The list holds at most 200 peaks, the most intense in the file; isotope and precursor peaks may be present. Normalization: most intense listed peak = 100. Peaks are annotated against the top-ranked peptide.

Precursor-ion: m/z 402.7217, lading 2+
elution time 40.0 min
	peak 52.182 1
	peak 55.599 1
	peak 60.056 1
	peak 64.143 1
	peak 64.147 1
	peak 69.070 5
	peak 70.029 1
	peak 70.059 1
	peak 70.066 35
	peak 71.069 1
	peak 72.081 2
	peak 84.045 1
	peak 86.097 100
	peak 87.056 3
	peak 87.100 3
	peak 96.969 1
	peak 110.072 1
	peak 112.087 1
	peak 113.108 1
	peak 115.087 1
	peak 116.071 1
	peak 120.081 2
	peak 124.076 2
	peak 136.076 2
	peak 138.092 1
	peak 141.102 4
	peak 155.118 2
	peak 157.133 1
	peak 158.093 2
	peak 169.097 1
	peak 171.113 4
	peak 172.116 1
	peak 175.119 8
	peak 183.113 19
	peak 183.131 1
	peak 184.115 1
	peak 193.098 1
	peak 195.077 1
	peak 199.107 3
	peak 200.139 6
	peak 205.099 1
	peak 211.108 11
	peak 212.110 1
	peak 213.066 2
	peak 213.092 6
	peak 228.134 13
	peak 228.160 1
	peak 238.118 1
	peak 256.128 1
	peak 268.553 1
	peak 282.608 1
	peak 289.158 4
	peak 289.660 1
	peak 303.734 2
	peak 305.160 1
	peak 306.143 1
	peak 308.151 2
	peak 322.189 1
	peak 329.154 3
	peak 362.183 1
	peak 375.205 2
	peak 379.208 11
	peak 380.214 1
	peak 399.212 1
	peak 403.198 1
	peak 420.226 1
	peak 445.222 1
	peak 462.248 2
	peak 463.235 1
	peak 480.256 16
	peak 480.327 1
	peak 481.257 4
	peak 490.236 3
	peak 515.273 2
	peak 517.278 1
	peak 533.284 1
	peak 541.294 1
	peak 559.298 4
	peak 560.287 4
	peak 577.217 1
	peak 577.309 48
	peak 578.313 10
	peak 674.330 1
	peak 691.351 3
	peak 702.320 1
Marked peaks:
y1	175.119
y2	322.189
y3	379.208
y4	480.256
y5	577.309
y5²⁺	289.158
y6	691.351
b2	228.134
y1-NH3	158.093
y2-NH3	305.160
y3-NH3	362.183
y4-H2O	462.248
y5-H2O	559.298
y5-NH3	560.287
y6-NH3	674.330
b2-NH3	211.108
a2	200.139
PT-CO internal	171.113
PT internal	199.107
GF internal	205.099
PTG-H2O internal	238.118
PTG internal	256.128
TGF internal	306.143
PTGF internal	403.198
imm P	70.066
imm L/I	86.097
imm N	87.056
imm R-NH3	112.087
imm F	120.081
imm P M+1	71.069
imm L/I M+1	87.100
PT-CO internal M+1	172.116
b2-NH3 M+1	212.110
y5²⁺ M+1	289.660
y3 M+1	380.214
y4 M+1	481.257
y5 M+1	578.313
Candidate sequences:
* INPTGFR | 99%
Modified residues: none
Elemental formula: C36H57N11O10
Precursor error: -0.2 ppm
Cleavages seen: 6 of 6
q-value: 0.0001
Protein: Small ribosomal subunit protein uS3 (rpsC, A0A3F3H220)
Protein's organism: Fructobacillus tropaeoli
Observed mass: 803.429 Da

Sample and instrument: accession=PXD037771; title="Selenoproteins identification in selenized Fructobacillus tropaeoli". The specimen is from Fructobacillus tropaeoli. The protein sample was treated with trypsin for digestion. These are HCD spectra acquired on Q Exactive HF.